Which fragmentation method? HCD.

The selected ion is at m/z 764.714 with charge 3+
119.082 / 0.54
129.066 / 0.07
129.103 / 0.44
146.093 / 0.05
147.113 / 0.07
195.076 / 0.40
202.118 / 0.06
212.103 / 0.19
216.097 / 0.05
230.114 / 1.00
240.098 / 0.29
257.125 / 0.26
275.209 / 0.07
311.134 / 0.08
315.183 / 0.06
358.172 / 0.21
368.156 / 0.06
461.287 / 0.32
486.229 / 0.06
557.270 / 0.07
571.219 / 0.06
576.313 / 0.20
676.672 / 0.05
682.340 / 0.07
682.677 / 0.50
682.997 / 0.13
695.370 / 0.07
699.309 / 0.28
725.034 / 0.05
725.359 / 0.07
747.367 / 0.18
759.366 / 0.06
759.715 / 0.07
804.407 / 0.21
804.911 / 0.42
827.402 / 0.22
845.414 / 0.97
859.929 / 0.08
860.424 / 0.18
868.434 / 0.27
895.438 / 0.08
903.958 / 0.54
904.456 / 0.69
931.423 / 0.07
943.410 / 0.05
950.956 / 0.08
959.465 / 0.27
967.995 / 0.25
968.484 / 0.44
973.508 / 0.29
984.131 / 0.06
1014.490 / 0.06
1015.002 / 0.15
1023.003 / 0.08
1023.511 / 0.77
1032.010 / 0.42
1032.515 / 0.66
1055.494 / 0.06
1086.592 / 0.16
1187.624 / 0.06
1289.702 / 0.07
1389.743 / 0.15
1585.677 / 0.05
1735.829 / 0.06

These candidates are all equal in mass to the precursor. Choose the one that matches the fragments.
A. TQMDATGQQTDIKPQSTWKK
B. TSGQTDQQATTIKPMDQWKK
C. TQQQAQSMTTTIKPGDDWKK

Candidate C, TQQQAQSMTTTIKPGDDWKK.

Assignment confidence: 99%
Annotated peaks:
  129.103 y1-18
  147.113 y1
  202.118 a2
  212.103 b2-18
  216.097 internal-QS
  230.114 b2
  257.125 internal-QQ
  275.209 y2
  315.183 internal-WK
  358.172 b3
  461.287 y3
  486.229 b4
  557.270 b5
  576.313 y4
  695.370 y12^2
  699.309 internal-PGDDWK
  804.407 y14^2
  827.402 y7-18
  845.414 y7
  859.929 y15-17^2
  868.434 y15^2
  895.438 y16-17^2
  903.958 y16^2
  904.456 y16^2 isotope
  959.465 y17-17^2
  967.995 y17^2
  973.508 y8
  1023.003 y18-18^2
  1023.511 y18-17^2
  1032.010 y18^2
  1032.515 y18^2 isotope
  1086.592 y9
  1187.624 y10
  1389.743 y12